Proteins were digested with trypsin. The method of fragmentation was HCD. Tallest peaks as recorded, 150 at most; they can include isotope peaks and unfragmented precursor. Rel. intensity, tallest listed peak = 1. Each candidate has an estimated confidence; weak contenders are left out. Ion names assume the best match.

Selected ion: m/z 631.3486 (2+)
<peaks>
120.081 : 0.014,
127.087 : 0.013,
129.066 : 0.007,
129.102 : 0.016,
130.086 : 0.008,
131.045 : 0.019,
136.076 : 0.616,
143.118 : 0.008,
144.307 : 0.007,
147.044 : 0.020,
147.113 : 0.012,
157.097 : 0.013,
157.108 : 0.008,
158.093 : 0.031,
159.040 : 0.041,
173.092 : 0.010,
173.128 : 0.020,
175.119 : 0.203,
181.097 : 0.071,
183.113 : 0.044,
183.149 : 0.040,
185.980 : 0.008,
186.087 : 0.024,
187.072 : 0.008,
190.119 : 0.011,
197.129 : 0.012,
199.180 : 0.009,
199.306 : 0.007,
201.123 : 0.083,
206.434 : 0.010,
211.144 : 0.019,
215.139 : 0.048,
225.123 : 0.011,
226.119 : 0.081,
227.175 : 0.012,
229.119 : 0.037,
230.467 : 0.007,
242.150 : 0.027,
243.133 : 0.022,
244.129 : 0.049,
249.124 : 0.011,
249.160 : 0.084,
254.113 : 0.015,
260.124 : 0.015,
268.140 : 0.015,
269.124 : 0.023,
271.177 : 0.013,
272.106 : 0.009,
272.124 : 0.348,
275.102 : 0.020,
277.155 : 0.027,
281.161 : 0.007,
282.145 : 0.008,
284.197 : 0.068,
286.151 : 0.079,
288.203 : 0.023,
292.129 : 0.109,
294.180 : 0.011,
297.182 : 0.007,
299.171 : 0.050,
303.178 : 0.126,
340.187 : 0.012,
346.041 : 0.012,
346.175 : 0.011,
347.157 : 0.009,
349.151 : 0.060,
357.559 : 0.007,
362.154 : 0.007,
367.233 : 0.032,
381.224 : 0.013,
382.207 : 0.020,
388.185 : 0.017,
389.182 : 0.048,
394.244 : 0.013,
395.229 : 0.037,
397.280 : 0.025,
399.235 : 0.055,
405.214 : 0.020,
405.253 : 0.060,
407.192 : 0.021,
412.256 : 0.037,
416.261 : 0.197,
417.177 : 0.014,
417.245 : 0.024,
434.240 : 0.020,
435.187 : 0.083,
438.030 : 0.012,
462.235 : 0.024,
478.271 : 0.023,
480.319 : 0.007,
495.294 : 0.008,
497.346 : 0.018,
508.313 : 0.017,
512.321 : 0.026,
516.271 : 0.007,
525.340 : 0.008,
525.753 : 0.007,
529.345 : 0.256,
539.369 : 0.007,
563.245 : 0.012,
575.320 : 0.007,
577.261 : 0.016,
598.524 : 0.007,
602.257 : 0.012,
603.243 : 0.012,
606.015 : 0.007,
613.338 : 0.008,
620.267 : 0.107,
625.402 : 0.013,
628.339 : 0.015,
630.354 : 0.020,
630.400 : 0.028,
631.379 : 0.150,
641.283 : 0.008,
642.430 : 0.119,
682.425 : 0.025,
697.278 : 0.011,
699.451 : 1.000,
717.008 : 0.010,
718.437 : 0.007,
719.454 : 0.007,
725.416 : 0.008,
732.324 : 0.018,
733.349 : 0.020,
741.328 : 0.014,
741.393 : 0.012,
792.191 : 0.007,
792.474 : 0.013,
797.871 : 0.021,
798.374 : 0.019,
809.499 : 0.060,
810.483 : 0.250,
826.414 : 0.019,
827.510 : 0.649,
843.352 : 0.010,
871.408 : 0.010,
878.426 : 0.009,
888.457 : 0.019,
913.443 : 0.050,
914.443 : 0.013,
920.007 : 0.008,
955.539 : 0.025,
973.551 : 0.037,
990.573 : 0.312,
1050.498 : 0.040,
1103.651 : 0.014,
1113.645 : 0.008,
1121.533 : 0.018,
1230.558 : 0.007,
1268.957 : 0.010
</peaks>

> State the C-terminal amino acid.
R, arginine.

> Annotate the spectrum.
mz,ion
699.451,y6
827.510,y7
136.076,immonium Y
272.124,b2
990.573,y8
529.345,y4
810.483,y7-NH3
175.119,y1
416.261,y3
303.178,y2
642.430,y5
292.129,internal-YQ
620.267,b5
249.160,internal-LY-CO
435.187,b3
286.151,y2-NH3
284.197,internal-GLL
349.151,internal-YQG
399.235,y3-NH3
299.171,internal-QGL
244.129,a2
159.040,b1
973.551,y8-NH3
412.256,internal-QGLL
158.093,y1-NH3
242.150,internal-LQ
277.155,internal-LY
512.321,y4-NH3
682.425,y6-NH3
397.280,internal-GLLL
462.235,internal-LYQG
186.087,internal-QG
407.192,a3
733.349,b6
405.214,internal-LYQ
131.045,a1
254.113,b2-H2O
417.177,b3-H2O
1103.651,y9
625.402,y5-NH3
563.245,b4
603.243,b5-NH3
227.175,internal-LL
602.257,b5-H2O
199.180,internal-LL-CO
157.108,y1-H2O

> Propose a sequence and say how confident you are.
(+43.01)-DLYQGLLLQR (0.99)

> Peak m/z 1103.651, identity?
The signal at m/z 1103.651 corresponds to y9, namely the last 9 residues (LYQGLLLQR), charge 1+.

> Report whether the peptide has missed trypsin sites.
Missed sites: 0.

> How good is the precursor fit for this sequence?
The calculated value is m/z 631.3486, and the resulting error is 0.0 ppm.